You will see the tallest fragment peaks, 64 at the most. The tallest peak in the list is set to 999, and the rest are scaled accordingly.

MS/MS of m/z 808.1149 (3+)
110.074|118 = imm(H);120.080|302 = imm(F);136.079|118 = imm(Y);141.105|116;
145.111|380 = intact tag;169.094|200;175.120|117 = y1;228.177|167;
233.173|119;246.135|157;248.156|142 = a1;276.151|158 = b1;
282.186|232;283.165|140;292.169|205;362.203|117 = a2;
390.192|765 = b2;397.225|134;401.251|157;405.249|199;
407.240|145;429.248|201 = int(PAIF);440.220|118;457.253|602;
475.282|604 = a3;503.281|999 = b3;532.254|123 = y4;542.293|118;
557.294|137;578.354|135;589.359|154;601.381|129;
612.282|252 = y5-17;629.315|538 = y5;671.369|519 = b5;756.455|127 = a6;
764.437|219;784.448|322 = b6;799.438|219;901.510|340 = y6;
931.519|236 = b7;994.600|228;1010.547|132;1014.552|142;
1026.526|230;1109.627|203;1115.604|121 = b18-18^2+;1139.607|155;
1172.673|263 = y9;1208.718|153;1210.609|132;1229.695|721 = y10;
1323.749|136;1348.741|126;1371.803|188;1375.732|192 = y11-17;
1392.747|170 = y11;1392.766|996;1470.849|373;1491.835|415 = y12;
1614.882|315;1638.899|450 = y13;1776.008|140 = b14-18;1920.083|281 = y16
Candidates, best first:
1. [iTRAQ4plex]-MNIPAIFVYGGTIK[iTRAQ4plex]PGHYR	firm
Chemical formula: C108[13C]6H176N28[15N]2O26S | Calculated monoisotopic mass: 2421.3235 Da | Precursor mass error: -0.3 ppm | Matched intensity: 56% | Backbone bonds with an ion: 13 of 18 | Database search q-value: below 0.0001 | Source protein: Dihydroxy-acid dehydratase (ilvD-1, B7JB12) | Precursor neutral mass: 2421.323 Da

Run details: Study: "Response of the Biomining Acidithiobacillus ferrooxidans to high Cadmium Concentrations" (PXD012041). This sample is of Acidithiobacillus ferrooxidans ATCC 53993 origin. The study asks how the biomining acidophile Acidithiobacillus ferrooxidans ATCC 53993 copes with high cadmium concentrations. Cells grown without cadmium, cells adapted to 100 mM CdSO4 and cells given a 60 min shock in 75 mM CdSO4 were compared by iTRAQ 4-plex quantitative proteomics. The three labelled samples were pooled into one mix, which was injected three times as technical replicates. Sample details: strain: ATCC 53993; material: cells; itraq mix: control (114), adapted to 100 mM CdSO4 (115), 60 min shock in 75 mM CdSO4 (116). The sample was digested using trypsin. The measurements were made on TripleTOF 5600.